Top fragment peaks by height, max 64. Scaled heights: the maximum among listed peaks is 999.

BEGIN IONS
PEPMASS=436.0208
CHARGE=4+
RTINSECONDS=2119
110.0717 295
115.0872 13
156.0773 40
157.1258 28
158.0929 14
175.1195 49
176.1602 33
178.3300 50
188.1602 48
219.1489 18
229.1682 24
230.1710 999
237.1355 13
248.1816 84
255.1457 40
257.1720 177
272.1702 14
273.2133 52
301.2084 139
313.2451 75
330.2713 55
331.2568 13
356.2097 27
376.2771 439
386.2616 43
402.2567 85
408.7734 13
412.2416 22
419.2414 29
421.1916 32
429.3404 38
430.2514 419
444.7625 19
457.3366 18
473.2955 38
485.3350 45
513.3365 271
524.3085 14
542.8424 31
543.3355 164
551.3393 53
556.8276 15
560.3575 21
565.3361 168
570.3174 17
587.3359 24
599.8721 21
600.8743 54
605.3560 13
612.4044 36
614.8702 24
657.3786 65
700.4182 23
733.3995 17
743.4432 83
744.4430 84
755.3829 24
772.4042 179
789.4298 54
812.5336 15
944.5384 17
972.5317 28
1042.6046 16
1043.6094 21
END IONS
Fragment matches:
  110.0717 Imm-H
  230.1710 whole tag
  237.1355 int. VH
  257.1720 y(2) 2+
  273.2133 a(1)
  301.2084 b(1)
  376.2771 y(1)
  402.2567 a(2)
  412.2416 b(2)-H2O
  429.3404 int. K(+229.16)V-CO
  430.2514 b(2)
  457.3366 int. K(+229.16)V
  473.2955 int. DK(+229.16)
  485.3350 y(4) 2+
  513.3365 y(2)
  543.3355 b(3)
  556.8276 b(6)-NH3 2+
  565.3361 b(6) 2+
  587.3359 int. NDK(+229.16)
  599.8721 y(6) 2+
  612.4044 y(3)
  614.8702 b(7) 2+
  657.3786 b(4)
  700.4182 int. LNDK(+229.16)
  755.3829 b(5)-NH3
  772.4042 b(5)
Match: (+229.16)-AELNDK(+229.16)VHK(+229.16)
ID confidence: confident, 99%
Modified residues: a TMT 6/10/11-plex tag on the N-terminus, a TMT 6/10/11-plex tag on K6 and a TMT 6/10/11-plex tag on K9
Chemical formula: C69[13C]12H136N17[15N]3O21
Monoisotopic mass: 1740.0503 Da
Intensity explained: 74%
Backbone bonds with an ion: 8 of 8
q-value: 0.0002
Species: Homo sapiens
Order not shown by the fragments: none

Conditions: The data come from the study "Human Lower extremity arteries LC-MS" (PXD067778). Sample from Homo sapiens. The sample: material: lower extremity artery. The protease here was trypsin. Instrument: TripleTOF 5600 (fragmentation by HCD).